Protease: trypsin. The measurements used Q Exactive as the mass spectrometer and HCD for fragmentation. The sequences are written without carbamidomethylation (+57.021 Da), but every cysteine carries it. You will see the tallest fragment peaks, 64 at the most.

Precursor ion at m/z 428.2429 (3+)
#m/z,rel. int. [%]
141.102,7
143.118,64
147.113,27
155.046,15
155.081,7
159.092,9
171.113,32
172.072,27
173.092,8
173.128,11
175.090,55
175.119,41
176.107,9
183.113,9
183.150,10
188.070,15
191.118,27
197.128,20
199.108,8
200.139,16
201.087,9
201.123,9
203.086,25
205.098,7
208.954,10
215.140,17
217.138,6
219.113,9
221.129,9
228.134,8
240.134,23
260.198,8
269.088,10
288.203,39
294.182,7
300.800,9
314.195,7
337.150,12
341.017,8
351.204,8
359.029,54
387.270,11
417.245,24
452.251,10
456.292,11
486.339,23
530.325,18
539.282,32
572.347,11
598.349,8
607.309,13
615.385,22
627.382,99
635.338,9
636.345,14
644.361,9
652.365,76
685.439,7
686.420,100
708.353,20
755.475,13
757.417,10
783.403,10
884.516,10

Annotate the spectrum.
175.119 y1 +R; 288.203 y2 +L; 417.245 y3 +E; 530.325 y4 +L; 627.382 y5 +P; 314.195 y5++; 755.475 y6 +K; 884.516 y7 +E; 172.072 b2 +GN; 155.046 b2-NH3; 269.088 b3-NH3

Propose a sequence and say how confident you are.
  GNNLEKPLELR, 99%
Probable co-eluting peptide: AMLSTGFK [z=2] - 147.113 y1; 203.086 b2; 294.182 y2; 351.204 y3; 452.251 y4; 539.282 y5; 652.365 y6; 783.403 y7